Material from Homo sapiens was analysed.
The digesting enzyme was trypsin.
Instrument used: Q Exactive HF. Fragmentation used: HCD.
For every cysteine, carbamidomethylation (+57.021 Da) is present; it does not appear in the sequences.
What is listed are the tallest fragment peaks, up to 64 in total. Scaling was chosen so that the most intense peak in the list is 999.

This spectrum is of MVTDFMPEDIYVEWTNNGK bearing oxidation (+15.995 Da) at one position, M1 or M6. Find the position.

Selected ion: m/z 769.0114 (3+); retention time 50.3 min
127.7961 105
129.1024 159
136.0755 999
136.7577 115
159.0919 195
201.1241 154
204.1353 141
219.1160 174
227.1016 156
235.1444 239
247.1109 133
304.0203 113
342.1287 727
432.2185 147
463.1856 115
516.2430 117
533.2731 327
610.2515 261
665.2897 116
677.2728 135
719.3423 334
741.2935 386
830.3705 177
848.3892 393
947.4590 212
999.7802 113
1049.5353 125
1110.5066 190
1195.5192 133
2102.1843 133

The site is M1, that is, M[Oxidation]VTDFMPEDIYVEWTNNGK. M1 fits b2 at 247.1109, b4 at 463.1856 and b5 at 610.2515; the alternative, M6, fails to.

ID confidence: 99%
Assigned peaks: {"y2": 204.1353, "y4": 432.2185, "y5": 533.2731, "y6": 719.3423, "y7": 848.3892, "y8": 947.4590, "y9": 1110.5066, "b2": 247.1109, "b4": 463.1856, "b5": 610.2515, "b6": 741.2935, "b10": 1195.5192, "y1-18": 129.1024, "y5-17": 516.2430, "y7-18": 830.3705, "a2": 219.1160, "internal-VT": 201.1241, "internal-PE": 227.1016, "internal-PED": 342.1287, "immonium Y": 136.0755, "immonium W": 159.0919}